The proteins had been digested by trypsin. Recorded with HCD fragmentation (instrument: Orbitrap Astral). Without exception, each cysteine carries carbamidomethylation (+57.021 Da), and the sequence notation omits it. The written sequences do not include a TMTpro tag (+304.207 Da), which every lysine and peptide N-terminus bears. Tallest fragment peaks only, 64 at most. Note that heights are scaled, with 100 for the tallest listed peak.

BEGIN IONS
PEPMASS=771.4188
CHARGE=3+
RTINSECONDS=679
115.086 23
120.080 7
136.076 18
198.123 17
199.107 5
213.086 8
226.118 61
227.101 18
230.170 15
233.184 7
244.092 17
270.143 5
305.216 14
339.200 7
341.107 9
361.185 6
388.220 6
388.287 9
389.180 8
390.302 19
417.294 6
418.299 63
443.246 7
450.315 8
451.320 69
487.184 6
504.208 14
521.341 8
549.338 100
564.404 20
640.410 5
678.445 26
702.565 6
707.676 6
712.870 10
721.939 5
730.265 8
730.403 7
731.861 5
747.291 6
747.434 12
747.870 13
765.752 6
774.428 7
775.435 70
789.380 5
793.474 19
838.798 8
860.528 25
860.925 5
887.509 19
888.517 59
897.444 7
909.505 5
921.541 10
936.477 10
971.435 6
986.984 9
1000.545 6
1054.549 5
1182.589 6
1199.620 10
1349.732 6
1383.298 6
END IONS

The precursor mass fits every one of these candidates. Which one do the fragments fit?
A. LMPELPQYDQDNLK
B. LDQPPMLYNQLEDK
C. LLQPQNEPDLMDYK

Choice A, LMPELPQYDQDNLK.

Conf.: 99%
What each peak is: Y immonium 136.076 | internal PQ-28 198.123 | internal PE-28 199.107 | internal PQ 226.118 | internal PE 227.101 | internal DQ 244.092 | cleaved tag 305.216 | internal LPQ 339.200 | internal PQY 389.180 | a1 390.302 | b1 418.299 | y1 451.320 | internal PQYD 504.208 | a2 521.341 | b2 549.338 | y2 564.404 | y3 678.445 | y9(2+) 712.870 | internal PQYDQD 747.291 | a4 747.434 | b4 775.435 | y4 793.474 | a5 860.528 | b5 888.517 | y5 921.541 | y7-17 1182.589 | y7 1199.620